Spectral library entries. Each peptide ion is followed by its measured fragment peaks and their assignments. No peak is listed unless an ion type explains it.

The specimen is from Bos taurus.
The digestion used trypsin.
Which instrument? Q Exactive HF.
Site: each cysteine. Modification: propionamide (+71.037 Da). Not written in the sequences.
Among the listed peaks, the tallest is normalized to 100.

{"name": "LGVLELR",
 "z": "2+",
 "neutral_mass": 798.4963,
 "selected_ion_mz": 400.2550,
 "ms2": [[72.0812, 40, "immonium V"], [86.0968, 100, "immonium L/I"], [143.1174, 7, "a2+"], [171.1122, 9, "b2+"], [175.1184, 11, "y1+"], [270.1812, 7, "b3+"], [288.2018, 16, "y2+"], [417.2393, 10, "y3+"], [530.3279, 20, "y4+"], [629.3988, 6, "y5+"], [686.4190, 22, "y6+"]]}
Posterior probability: 0.99

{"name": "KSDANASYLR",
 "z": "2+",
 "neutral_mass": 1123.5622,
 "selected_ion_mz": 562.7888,
 "ms2": [[84.0812, 100, "immonium K-NH3"], [86.0967, 19, "immonium L/I"], [101.1075, 16, "a1+"], [175.1188, 25, "y1+"], [538.2964, 8, "y4+"], [554.2781, 19, "parent-NH3++"], [609.3354, 15, "y5+"], [723.3773, 13, "y6+"], [794.4135, 21, "y7+"], [909.4377, 20, "y8+"], [996.4644, 50, "y9+"]]}
Posterior probability: 0.99